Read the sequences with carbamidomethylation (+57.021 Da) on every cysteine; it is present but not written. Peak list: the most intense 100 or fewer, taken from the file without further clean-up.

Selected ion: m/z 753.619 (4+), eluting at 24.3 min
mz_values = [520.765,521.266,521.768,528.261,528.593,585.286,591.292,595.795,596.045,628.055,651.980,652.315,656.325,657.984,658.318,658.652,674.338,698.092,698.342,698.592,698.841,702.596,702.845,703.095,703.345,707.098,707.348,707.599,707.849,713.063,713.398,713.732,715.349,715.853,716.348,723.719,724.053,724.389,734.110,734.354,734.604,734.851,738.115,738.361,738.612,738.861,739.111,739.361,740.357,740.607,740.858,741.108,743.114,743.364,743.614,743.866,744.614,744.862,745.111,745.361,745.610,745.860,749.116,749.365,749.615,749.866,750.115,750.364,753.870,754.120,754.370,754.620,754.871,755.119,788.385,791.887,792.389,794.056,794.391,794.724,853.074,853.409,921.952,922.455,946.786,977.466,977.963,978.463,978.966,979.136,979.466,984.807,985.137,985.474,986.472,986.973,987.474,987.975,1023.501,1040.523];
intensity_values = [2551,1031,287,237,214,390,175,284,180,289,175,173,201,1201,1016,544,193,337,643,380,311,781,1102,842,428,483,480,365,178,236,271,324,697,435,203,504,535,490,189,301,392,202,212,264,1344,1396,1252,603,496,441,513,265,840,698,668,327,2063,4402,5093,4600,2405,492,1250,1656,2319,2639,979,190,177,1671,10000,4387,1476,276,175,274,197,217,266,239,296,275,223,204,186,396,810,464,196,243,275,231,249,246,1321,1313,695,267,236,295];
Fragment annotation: 749.866 = precursor-17^4 M+2 | 520.765 = b11^2 | 749.615 = precursor-17^4 M+1 | 749.365 = precursor-17^4 | 986.472 = y18^2 | 986.973 = y18^2 M+1 | 749.116 = precursor-18^4 | 657.984 = y18^3 | 521.266 = b11^2 M+1 | 658.318 = y18^3 M+1 | 750.115 = precursor-17^4 M+3 | 977.963 = y18-17^2 | 715.349 = y14^2 | 987.474 = y18^2 M+2 | 658.652 = y18^3 M+2 | 978.463 = y18-17^2 M+1 | 715.853 = y14^2 M+1 | 977.466 = y18-18^2 | 585.286 = b12^2 | 1040.523 = b11 | 521.768 = b11^2 M+2 | 979.466 = y18-17^2 M+3 | 791.887 = b15^2 | 987.975 = y18^2 M+3 | 794.391 = b24^3 M+1 | 794.724 = b24^3 M+2 | 528.261 = b15^3 | 1023.501 = b11-17 | 921.952 = y17^2 | 794.056 = b24^3 | 528.593 = b15^3 M+1 | 922.455 = y17^2 M+1 | 716.348 = y14^2 M+2 | 656.325 = b20^3 | 792.389 = b15^2 M+1 | 978.966 = y18-17^2 M+2
Peptide: RVAERAAGGGDERQEGGGGRRGAEELANW
How sure: fairly confident
PTMs: none
Monoisotopic mass: 3010.4466 Da
Share of listed intensity explained: 30%
Bond coverage: 5 of 28
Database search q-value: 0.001
Protein: 38 kDa RNA-binding protein (RB38, Q6EMK7)
Precursor neutral mass: 3010.447 Da
Order not shown by the fragments: R1-D11, R13-E15, G16-R20, R21-E24, E25-W29

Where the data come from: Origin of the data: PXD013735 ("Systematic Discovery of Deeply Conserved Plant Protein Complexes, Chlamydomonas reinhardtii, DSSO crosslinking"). The sample analysed here came from Chlamydomonas reinhardtii. Co-fractionation and crosslinking mass spectrometry to discover conserved protein complexes in Chlamydomonas reinhardtii. A native cell extract was separated by size exclusion chromatography. Each fraction was crosslinked with DSSO and digested with trypsin or chymotrypsin, and each digest was run twice. Sample conditions: run type: fraction series; strain: UTEX 90; material: whole-cell native extract; treatment: DSSO crosslinking (0.5 mM, 1 hour); extract: size exclusion chromatography fraction of native extract; fraction: SEC fraction 16. The peptides come from proteins digested with chymotrypsin. The instrument was Orbitrap Fusion Lumos, and the fragmentation method was CID.